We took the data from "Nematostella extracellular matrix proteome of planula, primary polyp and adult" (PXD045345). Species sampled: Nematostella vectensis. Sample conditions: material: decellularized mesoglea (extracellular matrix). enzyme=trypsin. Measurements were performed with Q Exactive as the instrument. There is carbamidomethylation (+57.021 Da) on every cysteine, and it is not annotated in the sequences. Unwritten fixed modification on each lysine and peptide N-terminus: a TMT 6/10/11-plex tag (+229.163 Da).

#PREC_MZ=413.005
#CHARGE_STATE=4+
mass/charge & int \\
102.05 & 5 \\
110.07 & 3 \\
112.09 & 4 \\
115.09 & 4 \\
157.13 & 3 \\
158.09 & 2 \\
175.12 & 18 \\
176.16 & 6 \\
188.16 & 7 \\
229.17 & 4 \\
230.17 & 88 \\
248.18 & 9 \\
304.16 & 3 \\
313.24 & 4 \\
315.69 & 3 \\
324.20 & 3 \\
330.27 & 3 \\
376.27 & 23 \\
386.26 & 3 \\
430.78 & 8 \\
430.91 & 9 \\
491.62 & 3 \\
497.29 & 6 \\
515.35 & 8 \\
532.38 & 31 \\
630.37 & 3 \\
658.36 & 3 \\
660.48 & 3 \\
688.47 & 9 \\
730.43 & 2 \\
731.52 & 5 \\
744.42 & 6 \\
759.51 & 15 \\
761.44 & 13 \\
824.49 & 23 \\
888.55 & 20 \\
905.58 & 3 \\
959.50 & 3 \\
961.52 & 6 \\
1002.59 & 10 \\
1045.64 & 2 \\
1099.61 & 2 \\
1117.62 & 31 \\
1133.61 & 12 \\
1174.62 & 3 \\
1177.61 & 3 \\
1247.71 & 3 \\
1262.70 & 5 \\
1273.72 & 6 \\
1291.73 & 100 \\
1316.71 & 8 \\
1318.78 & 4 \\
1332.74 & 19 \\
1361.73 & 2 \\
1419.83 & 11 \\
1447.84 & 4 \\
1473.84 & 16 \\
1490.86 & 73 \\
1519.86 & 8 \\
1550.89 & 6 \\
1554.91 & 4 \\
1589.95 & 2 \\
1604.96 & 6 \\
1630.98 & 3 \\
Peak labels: 376.27 [y1] | 532.38 [y2] | 324.20 [y3++] | 761.44 [y4] | 961.52 [y6] | 1318.78 [y7] | 688.47 [b2] | 759.51 [b3] | 888.55 [b4] | 1002.59 [b5] | 1117.62 [b6] | 1273.72 [b7] | 515.35 [y2-NH3] | 630.37 [y3-NH3] | 315.69 [y3-NH3++] | 744.42 [y4-NH3] | 1099.61 [b6-H2O] | 660.48 [a2] | 731.52 [a3] | 102.05 [immonium E] | 112.09 [immonium R-NH3] | 230.17 [intact tag]
Proposed peptides:
1. TKAENDRK, 99%
Elemental formula: C62[13C]12H128N17[15N]3O21; Calculated monoisotopic mass: 1647.9877 Da; Matched intensity: 42%; Bonds covered: 7 of 7; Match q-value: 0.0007; Source protein: FERM domain-containing protein (NEMVEDRAFT_v1g247943, A7SXF9); Precursor neutral mass: 1647.991 Da; Order not shown by the fragments: none